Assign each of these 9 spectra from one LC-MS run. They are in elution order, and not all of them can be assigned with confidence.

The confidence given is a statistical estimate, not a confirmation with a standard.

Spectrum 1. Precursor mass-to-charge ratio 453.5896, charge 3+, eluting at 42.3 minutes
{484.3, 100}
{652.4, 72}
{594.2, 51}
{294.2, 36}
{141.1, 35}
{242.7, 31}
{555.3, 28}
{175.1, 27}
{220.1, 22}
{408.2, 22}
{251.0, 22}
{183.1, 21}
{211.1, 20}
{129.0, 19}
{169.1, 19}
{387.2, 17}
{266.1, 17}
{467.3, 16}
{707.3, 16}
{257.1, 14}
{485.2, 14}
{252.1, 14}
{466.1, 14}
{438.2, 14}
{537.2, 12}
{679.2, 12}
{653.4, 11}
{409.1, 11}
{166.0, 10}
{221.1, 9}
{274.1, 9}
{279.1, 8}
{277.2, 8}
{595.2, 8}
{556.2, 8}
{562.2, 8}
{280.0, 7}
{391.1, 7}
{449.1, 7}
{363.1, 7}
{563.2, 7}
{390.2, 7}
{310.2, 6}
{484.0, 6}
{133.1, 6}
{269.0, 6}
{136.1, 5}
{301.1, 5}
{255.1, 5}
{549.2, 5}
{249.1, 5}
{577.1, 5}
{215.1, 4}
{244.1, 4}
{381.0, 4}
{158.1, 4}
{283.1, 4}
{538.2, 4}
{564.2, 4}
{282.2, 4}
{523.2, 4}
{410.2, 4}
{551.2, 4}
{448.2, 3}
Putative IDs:
- [Carbamidomethyl]-VHNEGLPAPIVR (prob. 55%)
- VH[Carbamidomethyl]NEGLPAPIVR (prob. 20%)
- other (prob. 25%)
The doubt is over which residue is modified.
Peaks accounted for (best match):
{484.3, 100} (y4)
{652.4, 72} (y6)
{594.2, 51} (b5)
{294.2, 36} (b2)
{141.1, 35} (?)
{242.7, 31} (y4++)
{555.3, 28} (y5)
{175.1, 27} (y1)
{220.1, 22} (?)
{408.2, 22} (b3)
{251.0, 22} (?)
{183.1, 21} (?)
{211.1, 20} (?)
{129.0, 19} (a1)
{169.1, 19} (?)
{387.2, 17} (y3)
{266.1, 17} (a2)
{467.3, 16} (y4-NH3 or y9-H2O++)
{707.3, 16} (b6)
{257.1, 14} (y2-NH3)
{485.2, 14} (y4 isotope)
{252.1, 14} (?)
{466.1, 14} (?)
{438.2, 14} (b8++)
{537.2, 12} (b4)
{679.2, 12} (?)
{653.4, 11} (y6 isotope)
{409.1, 11} (?)
{166.0, 10} (?)
{221.1, 9} (?)
{274.1, 9} (y2)
{279.1, 8} (?)
{277.2, 8} (?)
{595.2, 8} (b5 isotope)
{556.2, 8} (y5 isotope)
{562.2, 8} (?)
{280.0, 7} (?)
{391.1, 7} (b3-NH3)
{449.1, 7} (?)
{363.1, 7} (?)
{563.2, 7} (?)
{390.2, 7} (b3-H2O)
{310.2, 6} (?)
{484.0, 6} (?)
{133.1, 6} (?)
{269.0, 6} (?)
{136.1, 5} (?)
{301.1, 5} (?)
{255.1, 5} (?)
{549.2, 5} (?)
{249.1, 5} (?)
{577.1, 5} (?)
{215.1, 4} (?)
{244.1, 4} (?)
{381.0, 4} (?)
{158.1, 4} (y1-NH3)
{283.1, 4} (?)
{538.2, 4} (b4 isotope)
{564.2, 4} (?)
{282.2, 4} (?)
{523.2, 4} (?)
{410.2, 4} (?)
{551.2, 4} (?)
{448.2, 3} (?)

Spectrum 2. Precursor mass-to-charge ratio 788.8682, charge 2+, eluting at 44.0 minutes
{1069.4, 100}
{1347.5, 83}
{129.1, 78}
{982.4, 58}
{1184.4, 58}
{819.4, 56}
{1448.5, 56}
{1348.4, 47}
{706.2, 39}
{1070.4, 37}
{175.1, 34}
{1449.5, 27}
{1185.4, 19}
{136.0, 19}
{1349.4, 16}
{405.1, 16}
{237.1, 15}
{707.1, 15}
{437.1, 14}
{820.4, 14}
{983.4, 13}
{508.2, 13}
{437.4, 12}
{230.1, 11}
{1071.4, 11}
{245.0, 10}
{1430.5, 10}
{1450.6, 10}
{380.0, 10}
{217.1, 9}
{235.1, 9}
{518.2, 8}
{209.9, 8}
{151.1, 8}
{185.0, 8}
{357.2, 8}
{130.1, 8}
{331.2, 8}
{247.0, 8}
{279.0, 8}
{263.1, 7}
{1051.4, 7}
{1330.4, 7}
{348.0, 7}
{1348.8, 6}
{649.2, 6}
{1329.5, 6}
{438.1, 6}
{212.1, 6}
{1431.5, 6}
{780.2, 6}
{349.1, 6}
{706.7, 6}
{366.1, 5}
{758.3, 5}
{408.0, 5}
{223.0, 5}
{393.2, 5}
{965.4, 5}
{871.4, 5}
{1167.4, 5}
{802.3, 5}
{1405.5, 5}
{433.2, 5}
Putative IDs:
- KTYDSYLGD[Dehydrated]DYVR (prob. 45%)
- KTYDSYLGDD[Dehydrated]YVR (prob. 45%)
The doubt is over which residue is modified.
Peaks accounted for (best match):
{1069.4, 100} (y9)
{1347.5, 83} (y11)
{129.1, 78} (?)
{982.4, 58} (y8)
{1184.4, 58} (y10)
{819.4, 56} (y7)
{1448.5, 56} (y12)
{1348.4, 47} (y11 isotope)
{706.2, 39} (y6)
{1070.4, 37} (y9 isotope)
{175.1, 34} (y1)
{1449.5, 27} (y12 isotope)
{1185.4, 19} (y10 isotope)
{136.0, 19} (imm Y)
{1349.4, 16} (?)
{405.1, 16} (?)
{237.1, 15} (?)
{707.1, 15} (?)
{437.1, 14} (y3)
{820.4, 14} (y7 isotope)
{983.4, 13} (y8 isotope)
{508.2, 13} (b4)
{437.4, 12} (?)
{230.1, 11} (b2)
{1071.4, 11} (?)
{245.0, 10} (?)
{1430.5, 10} (y12-H2O)
{1450.6, 10} (?)
{380.0, 10} (?)
{217.1, 9} (?)
{235.1, 9} (?)
{518.2, 8} (?)
{209.9, 8} (?)
{151.1, 8} (?)
{185.0, 8} (?)
{357.2, 8} (?)
{130.1, 8} (?)
{331.2, 8} (?)
{247.0, 8} (?)
{279.0, 8} (?)
{263.1, 7} (?)
{1051.4, 7} (y9-H2O)
{1330.4, 7} (y11-NH3)
{348.0, 7} (?)
{1348.8, 6} (?)
{649.2, 6} (y5)
{1329.5, 6} (y11-H2O)
{438.1, 6} (?)
{212.1, 6} (b2-H2O)
{1431.5, 6} (?)
{780.2, 6} (?)
{349.1, 6} (?)
{706.7, 6} (?)
{366.1, 5} (?)
{758.3, 5} (b6)
{408.0, 5} (?)
{223.0, 5} (?)
{393.2, 5} (b3)
{965.4, 5} (y8-NH3)
{871.4, 5} (b7)
{1167.4, 5} (y10-NH3)
{802.3, 5} (y7-NH3)
{1405.5, 5} (?)
{433.2, 5} (?)

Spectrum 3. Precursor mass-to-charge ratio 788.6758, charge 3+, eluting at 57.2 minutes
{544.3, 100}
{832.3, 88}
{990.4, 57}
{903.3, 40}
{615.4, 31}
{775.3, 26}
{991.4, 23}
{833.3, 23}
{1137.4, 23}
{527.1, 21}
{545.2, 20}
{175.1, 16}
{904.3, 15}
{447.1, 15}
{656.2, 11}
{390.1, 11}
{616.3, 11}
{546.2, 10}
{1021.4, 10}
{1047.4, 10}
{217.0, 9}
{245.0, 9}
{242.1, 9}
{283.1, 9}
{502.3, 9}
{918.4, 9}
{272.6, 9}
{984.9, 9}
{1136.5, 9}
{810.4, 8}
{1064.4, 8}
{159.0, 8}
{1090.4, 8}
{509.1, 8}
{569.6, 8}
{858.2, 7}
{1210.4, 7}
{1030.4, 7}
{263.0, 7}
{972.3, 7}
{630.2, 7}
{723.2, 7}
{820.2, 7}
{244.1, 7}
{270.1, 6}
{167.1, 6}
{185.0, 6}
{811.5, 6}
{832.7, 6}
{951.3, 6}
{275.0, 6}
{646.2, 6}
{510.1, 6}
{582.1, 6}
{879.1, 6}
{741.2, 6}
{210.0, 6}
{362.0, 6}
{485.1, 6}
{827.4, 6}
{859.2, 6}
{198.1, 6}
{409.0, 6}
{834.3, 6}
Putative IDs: not identified

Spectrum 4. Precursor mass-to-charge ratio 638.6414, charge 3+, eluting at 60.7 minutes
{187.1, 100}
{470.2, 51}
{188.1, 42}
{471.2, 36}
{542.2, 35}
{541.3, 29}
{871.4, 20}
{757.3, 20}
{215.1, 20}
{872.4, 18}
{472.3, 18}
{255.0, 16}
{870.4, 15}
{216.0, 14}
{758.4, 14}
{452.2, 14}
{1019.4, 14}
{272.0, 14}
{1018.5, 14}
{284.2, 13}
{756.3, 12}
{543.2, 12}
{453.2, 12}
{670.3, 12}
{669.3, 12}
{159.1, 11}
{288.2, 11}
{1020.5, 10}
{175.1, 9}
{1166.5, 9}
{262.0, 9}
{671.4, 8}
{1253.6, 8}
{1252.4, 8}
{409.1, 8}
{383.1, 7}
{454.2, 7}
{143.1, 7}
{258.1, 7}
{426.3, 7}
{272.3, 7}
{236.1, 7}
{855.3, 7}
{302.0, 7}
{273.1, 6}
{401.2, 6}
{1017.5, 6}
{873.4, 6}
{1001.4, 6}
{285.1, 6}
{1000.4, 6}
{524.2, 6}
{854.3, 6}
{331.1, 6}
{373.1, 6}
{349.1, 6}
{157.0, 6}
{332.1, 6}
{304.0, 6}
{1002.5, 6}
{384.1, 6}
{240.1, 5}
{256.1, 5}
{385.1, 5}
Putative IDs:
- TISVTC[Carbamidomethyl]SFFN[Deamidated]SQAPTPR (prob. 85%)
- TISVTC[Carbamidomethyl]SFFNSQ[Deamidated]APTPR (prob. 15%)
The doubt is over which residue is modified.
Matched intensity: 49%; Order not shown by the fragments: T1-I2, T5-C6, S7-F8
Peaks accounted for (best match):
{187.1, 100} (a2 or y3++)
{470.2, 51} (y4)
{188.1, 42} (?)
{471.2, 36} (?)
{542.2, 35} (?)
{541.3, 29} (y5)
{871.4, 20} (y8)
{757.3, 20} (y13++)
{215.1, 20} (b2)
{872.4, 18} (?)
{472.3, 18} (?)
{255.0, 16} (y2-NH3)
{870.4, 15} (b16++)
{216.0, 14} (?)
{758.4, 14} (?)
{452.2, 14} (y4-H2O)
{1019.4, 14} (?)
{272.0, 14} (y2)
{1018.5, 14} (y9)
{284.2, 13} (b3-H2O)
{756.3, 12} (y7)
{543.2, 12} (?)
{453.2, 12} (?)
{670.3, 12} (?)
{669.3, 12} (y6)
{159.1, 11} (?)
{288.2, 11} (?)
{1020.5, 10} (?)
{175.1, 9} (y1)
{1166.5, 9} (?)
{262.0, 9} (?)
{671.4, 8} (?)
{1253.6, 8} (?)
{1252.4, 8} (y11)
{409.1, 8} (?)
{383.1, 7} (b4-H2O)
{454.2, 7} (?)
{143.1, 7} (?)
{258.1, 7} (?)
{426.3, 7} (?)
{272.3, 7} (?)
{236.1, 7} (?)
{855.3, 7} (?)
{302.0, 7} (b3)
{273.1, 6} (?)
{401.2, 6} (b4)
{1017.5, 6} (?)
{873.4, 6} (?)
{1001.4, 6} (?)
{285.1, 6} (?)
{1000.4, 6} (y9-H2O)
{524.2, 6} (y5-NH3)
{854.3, 6} (y8-NH3)
{331.1, 6} (?)
{373.1, 6} (y3)
{349.1, 6} (?)
{157.0, 6} (y1-H2O)
{332.1, 6} (?)
{304.0, 6} (?)
{1002.5, 6} (?)
{384.1, 6} (?)
{240.1, 5} (?)
{256.1, 5} (?)
{385.1, 5} (?)

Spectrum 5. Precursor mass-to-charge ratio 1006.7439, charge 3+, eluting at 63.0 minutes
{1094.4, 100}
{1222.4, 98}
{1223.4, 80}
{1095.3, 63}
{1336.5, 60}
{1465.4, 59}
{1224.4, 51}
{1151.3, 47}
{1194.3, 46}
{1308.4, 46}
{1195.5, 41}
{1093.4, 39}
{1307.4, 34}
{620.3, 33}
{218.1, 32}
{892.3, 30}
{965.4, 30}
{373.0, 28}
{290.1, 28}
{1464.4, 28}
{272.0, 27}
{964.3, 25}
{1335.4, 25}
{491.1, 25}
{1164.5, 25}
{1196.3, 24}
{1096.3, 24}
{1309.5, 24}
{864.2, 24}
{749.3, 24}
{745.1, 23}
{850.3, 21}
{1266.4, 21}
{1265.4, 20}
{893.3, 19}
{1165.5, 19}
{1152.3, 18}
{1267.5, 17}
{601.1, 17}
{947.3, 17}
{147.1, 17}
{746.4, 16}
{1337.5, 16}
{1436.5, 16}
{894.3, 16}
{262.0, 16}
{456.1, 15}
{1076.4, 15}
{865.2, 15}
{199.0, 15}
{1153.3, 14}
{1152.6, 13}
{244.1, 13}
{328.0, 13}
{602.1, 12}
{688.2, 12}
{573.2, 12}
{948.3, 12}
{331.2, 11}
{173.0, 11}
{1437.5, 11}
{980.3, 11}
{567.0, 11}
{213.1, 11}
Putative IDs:
- C[Pyro-carbamidomethyl]DRWSGFSDGAIEC[Carbamidomethyl]ETAENTEEC[Carbamidomethyl]IAK (prob. 70%)
- other (prob. 30%)
Peaks accounted for:
{1094.4, 100} (b9)
{1222.4, 98} (b11)
{1223.4, 80} (b11 isotope)
{1095.3, 63} (b9 isotope)
{1336.5, 60} (?)
{1465.4, 59} (?)
{1224.4, 51} (?)
{1151.3, 47} (b10)
{1194.3, 46} (?)
{1308.4, 46} (?)
{1195.5, 41} (?)
{1093.4, 39} (y9)
{1307.4, 34} (?)
{620.3, 33} (y5)
{218.1, 32} (y2)
{892.3, 30} (b7)
{965.4, 30} (?)
{373.0, 28} (b6++)
{290.1, 28} (?)
{1464.4, 28} (b13)
{272.0, 27} (?)
{964.3, 25} (y8)
{1335.4, 25} (b12)
{491.1, 25} (y4)
{1164.5, 25} (y10)
{1196.3, 24} (?)
{1096.3, 24} (?)
{1309.5, 24} (?)
{864.2, 24} (?)
{749.3, 24} (y6)
{745.1, 23} (b6)
{850.3, 21} (y7)
{1266.4, 21} (?)
{1265.4, 20} (y11)
{893.3, 19} (b7 isotope)
{1165.5, 19} (y10 isotope)
{1152.3, 18} (b10 isotope)
{1267.5, 17} (?)
{601.1, 17} (b4)
{947.3, 17} (y8-NH3)
{147.1, 17} (y1)
{746.4, 16} (?)
{1337.5, 16} (?)
{1436.5, 16} (b25++)
{894.3, 16} (?)
{262.0, 16} (?)
{456.1, 15} (?)
{1076.4, 15} (?)
{865.2, 15} (?)
{199.0, 15} (?)
{1153.3, 14} (?)
{1152.6, 13} (?)
{244.1, 13} (?)
{328.0, 13} (?)
{602.1, 12} (?)
{688.2, 12} (b5)
{573.2, 12} (a4)
{948.3, 12} (y8-NH3 isotope)
{331.2, 11} (y3)
{173.0, 11} (?)
{1437.5, 11} (?)
{980.3, 11} (?)
{567.0, 11} (?)
{213.1, 11} (?)

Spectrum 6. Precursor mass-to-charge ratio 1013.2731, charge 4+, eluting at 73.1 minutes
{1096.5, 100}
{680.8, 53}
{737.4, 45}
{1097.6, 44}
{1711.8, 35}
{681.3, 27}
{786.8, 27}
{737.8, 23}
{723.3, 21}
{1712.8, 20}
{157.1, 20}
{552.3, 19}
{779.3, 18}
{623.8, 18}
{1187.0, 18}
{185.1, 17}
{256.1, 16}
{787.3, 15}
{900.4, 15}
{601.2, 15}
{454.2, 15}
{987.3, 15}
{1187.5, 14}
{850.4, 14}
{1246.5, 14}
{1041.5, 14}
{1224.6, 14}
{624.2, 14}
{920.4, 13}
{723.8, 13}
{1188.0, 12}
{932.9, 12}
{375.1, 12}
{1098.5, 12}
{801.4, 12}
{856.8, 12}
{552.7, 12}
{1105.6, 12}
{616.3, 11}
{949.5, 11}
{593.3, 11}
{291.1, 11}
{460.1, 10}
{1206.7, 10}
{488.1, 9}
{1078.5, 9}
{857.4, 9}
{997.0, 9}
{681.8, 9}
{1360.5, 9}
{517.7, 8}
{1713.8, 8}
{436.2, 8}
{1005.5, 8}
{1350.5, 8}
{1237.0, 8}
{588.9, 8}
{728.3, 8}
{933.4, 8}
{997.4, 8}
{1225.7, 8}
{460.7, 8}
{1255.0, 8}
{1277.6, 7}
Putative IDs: no confident match

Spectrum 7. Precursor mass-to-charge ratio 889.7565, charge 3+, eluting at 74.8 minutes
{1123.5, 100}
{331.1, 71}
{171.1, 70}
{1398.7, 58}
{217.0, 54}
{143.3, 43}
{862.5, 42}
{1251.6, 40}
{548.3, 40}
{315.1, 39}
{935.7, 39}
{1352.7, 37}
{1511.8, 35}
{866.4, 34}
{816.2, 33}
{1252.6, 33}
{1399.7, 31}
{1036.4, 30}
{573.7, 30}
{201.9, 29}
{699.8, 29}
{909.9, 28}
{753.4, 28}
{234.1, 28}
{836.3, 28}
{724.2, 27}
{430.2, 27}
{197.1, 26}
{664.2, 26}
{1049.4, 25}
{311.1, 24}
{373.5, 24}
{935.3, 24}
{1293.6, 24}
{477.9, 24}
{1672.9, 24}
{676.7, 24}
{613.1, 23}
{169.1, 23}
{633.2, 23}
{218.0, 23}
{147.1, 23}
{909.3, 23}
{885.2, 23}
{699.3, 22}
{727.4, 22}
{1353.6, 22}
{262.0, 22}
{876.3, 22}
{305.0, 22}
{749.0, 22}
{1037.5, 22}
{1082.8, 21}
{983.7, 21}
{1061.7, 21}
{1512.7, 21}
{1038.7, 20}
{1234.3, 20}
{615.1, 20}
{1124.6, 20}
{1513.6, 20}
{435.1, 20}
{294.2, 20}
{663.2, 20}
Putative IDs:
- AVTDC[Carbamidomethyl]TSNFC[Carbamidomethyl]LFQSTSK[Carbamidomethyl]DLLFR (prob. 60%)
- AVTDC[Carbamidomethyl]TSNFC[Carbamidomethyl]LFQSTSKD[Carbamidomethyl]LLFR (prob. 10%)
- other (prob. 30%)
The doubt is over which residue is modified.
Peaks accounted for (best match):
{1123.5, 100} (y9)
{331.1, 71} (?)
{171.1, 70} (b2)
{1398.7, 58} (y11)
{217.0, 54} (?)
{143.3, 43} (?)
{862.5, 42} (?)
{1251.6, 40} (y10)
{548.3, 40} (y4)
{315.1, 39} (?)
{935.7, 39} (y7)
{1352.7, 37} (?)
{1511.8, 35} (y12)
{866.4, 34} (y21+++)
{816.2, 33} (b14++)
{1252.6, 33} (y10 isotope)
{1399.7, 31} (y11 isotope)
{1036.4, 30} (y8)
{573.7, 30} (?)
{201.9, 29} (?)
{699.8, 29} (y11++ or b12-H2O++)
{909.9, 28} (y14++)
{753.4, 28} (?)
{234.1, 28} (?)
{836.3, 28} (y13++)
{724.2, 27} (?)
{430.2, 27} (?)
{197.1, 26} (?)
{664.2, 26} (?)
{1049.4, 25} (?)
{311.1, 24} (?)
{373.5, 24} (?)
{935.3, 24} (?)
{1293.6, 24} (?)
{477.9, 24} (?)
{1672.9, 24} (?)
{676.7, 24} (?)
{613.1, 23} (?)
{169.1, 23} (?)
{633.2, 23} (?)
{218.0, 23} (?)
{147.1, 23} (?)
{909.3, 23} (?)
{885.2, 23} (?)
{699.3, 22} (?)
{727.4, 22} (?)
{1353.6, 22} (?)
{262.0, 22} (?)
{876.3, 22} (?)
{305.0, 22} (y2-NH3)
{749.0, 22} (?)
{1037.5, 22} (y8 isotope)
{1082.8, 21} (?)
{983.7, 21} (?)
{1061.7, 21} (?)
{1512.7, 21} (y12 isotope)
{1038.7, 20} (?)
{1234.3, 20} (?)
{615.1, 20} (?)
{1124.6, 20} (y9 isotope)
{1513.6, 20} (?)
{435.1, 20} (y3)
{294.2, 20} (?)
{663.2, 20} (y5)

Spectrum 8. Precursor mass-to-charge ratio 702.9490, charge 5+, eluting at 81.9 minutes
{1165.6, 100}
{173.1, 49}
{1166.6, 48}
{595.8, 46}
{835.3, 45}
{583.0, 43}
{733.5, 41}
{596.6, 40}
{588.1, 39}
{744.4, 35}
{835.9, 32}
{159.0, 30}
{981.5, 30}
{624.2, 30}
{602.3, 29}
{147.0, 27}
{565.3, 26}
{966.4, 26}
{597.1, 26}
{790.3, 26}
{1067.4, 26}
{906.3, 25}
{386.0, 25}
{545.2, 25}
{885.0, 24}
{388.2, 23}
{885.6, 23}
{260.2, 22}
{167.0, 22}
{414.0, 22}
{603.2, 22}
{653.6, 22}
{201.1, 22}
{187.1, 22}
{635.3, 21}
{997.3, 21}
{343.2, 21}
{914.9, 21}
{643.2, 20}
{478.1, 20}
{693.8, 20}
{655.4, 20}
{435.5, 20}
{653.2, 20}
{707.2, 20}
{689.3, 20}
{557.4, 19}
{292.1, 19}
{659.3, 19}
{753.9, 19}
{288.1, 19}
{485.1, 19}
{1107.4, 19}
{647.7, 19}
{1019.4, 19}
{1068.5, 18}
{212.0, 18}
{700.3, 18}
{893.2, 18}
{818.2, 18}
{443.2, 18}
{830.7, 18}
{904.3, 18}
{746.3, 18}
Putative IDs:
- H[Carbamidomethyl]PPEDGKPNYLNC[Carbamidomethyl]YVYGFHPPQIEIDLLK (prob. 35%)
- [Carbamidomethyl]-HPPEDGKPNYLNC[Carbamidomethyl]YVYGFHPPQIEIDLLK (prob. 25%)
- other (prob. 40%)
The doubt is over which residue is modified.
Peaks accounted for (best match):
{1165.6, 100} (y10)
{173.1, 49} (?)
{1166.6, 48} (y10 isotope)
{595.8, 46} (?)
{835.3, 45} (y14++)
{583.0, 43} (?)
{733.5, 41} (?)
{596.6, 40} (?)
{588.1, 39} (?)
{744.4, 35} (?)
{835.9, 32} (?)
{159.0, 30} (?)
{981.5, 30} (?)
{624.2, 30} (?)
{602.3, 29} (?)
{147.0, 27} (y1)
{565.3, 26} (?)
{966.4, 26} (y16++)
{597.1, 26} (?)
{790.3, 26} (b13++ or a7)
{1067.4, 26} (?)
{906.3, 25} (?)
{386.0, 25} (?)
{545.2, 25} (?)
{885.0, 24} (y15++)
{388.2, 23} (?)
{885.6, 23} (?)
{260.2, 22} (y2)
{167.0, 22} (?)
{414.0, 22} (?)
{603.2, 22} (?)
{653.6, 22} (b11++)
{201.1, 22} (?)
{187.1, 22} (?)
{635.3, 21} (?)
{997.3, 21} (?)
{343.2, 21} (?)
{914.9, 21} (?)
{643.2, 20} (?)
{478.1, 20} (?)
{693.8, 20} (?)
{655.4, 20} (?)
{435.5, 20} (?)
{653.2, 20} (?)
{707.2, 20} (?)
{689.3, 20} (?)
{557.4, 19} (y14+++)
{292.1, 19} (b2)
{659.3, 19} (?)
{753.9, 19} (y13++)
{288.1, 19} (?)
{485.1, 19} (?)
{1107.4, 19} (?)
{647.7, 19} (?)
{1019.4, 19} (?)
{1068.5, 18} (?)
{212.0, 18} (?)
{700.3, 18} (?)
{893.2, 18} (?)
{818.2, 18} (b7)
{443.2, 18} (?)
{830.7, 18} (?)
{904.3, 18} (?)
{746.3, 18} (?)

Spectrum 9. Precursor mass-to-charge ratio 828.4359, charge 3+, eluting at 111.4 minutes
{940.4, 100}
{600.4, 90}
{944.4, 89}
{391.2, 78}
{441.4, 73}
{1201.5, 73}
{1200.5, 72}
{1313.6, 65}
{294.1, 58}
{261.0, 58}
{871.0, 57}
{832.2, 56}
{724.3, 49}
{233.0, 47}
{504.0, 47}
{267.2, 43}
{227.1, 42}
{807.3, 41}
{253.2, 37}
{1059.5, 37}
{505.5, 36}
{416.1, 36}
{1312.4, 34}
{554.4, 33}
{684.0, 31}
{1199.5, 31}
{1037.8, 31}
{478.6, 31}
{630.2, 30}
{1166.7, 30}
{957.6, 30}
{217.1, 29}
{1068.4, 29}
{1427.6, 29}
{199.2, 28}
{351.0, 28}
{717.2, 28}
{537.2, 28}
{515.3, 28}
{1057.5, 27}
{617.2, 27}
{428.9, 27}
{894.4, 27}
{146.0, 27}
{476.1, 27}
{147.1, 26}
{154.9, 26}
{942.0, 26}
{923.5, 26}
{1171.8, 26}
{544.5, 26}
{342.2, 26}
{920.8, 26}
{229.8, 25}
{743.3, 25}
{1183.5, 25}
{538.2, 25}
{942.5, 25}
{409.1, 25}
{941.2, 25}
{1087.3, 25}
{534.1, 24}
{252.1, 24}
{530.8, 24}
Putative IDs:
- LFN[Deamidated]DHDQLTDLILLNYIFFK (prob. 90%)
- LFNDHDQ[Deamidated]LTDLILLNYIFFK (prob. 5%)
The doubt is over which residue is modified.
Matched intensity: 33%; Order not shown by the fragments: L1-F2, N3-D6, L8-D10, F19-K20
Peaks accounted for (best match):
{940.4, 100} (?)
{600.4, 90} (?)
{944.4, 89} (y7)
{391.2, 78} (?)
{441.4, 73} (y3)
{1201.5, 73} (?)
{1200.5, 72} (b10)
{1313.6, 65} (b11)
{294.1, 58} (y2)
{261.0, 58} (b2)
{871.0, 57} (y14++)
{832.2, 56} (?)
{724.3, 49} (?)
{233.0, 47} (a2)
{504.0, 47} (?)
{267.2, 43} (?)
{227.1, 42} (?)
{807.3, 41} (y13++)
{253.2, 37} (?)
{1059.5, 37} (?)
{505.5, 36} (?)
{416.1, 36} (y6++)
{1312.4, 34} (?)
{554.4, 33} (y4)
{684.0, 31} (?)
{1199.5, 31} (?)
{1037.8, 31} (?)
{478.6, 31} (?)
{630.2, 30} (?)
{1166.7, 30} (?)
{957.6, 30} (?)
{217.1, 29} (?)
{1068.4, 29} (b9-NH3)
{1427.6, 29} (?)
{199.2, 28} (?)
{351.0, 28} (?)
{717.2, 28} (y5)
{537.2, 28} (y4-NH3)
{515.3, 28} (?)
{1057.5, 27} (y8)
{617.2, 27} (?)
{428.9, 27} (?)
{894.4, 27} (?)
{146.0, 27} (?)
{476.1, 27} (?)
{147.1, 26} (?)
{154.9, 26} (?)
{942.0, 26} (?)
{923.5, 26} (?)
{1171.8, 26} (?)
{544.5, 26} (?)
{342.2, 26} (?)
{920.8, 26} (?)
{229.8, 25} (?)
{743.3, 25} (b6)
{1183.5, 25} (b10-NH3)
{538.2, 25} (?)
{942.5, 25} (?)
{409.1, 25} (?)
{941.2, 25} (?)
{1087.3, 25} (?)
{534.1, 24} (?)
{252.1, 24} (?)
{530.8, 24} (?)

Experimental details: The protease used was trypsin. Fragment ions were generated by HCD. Low-resolution MS/MS; allow 0.5 m/z on fragment masses.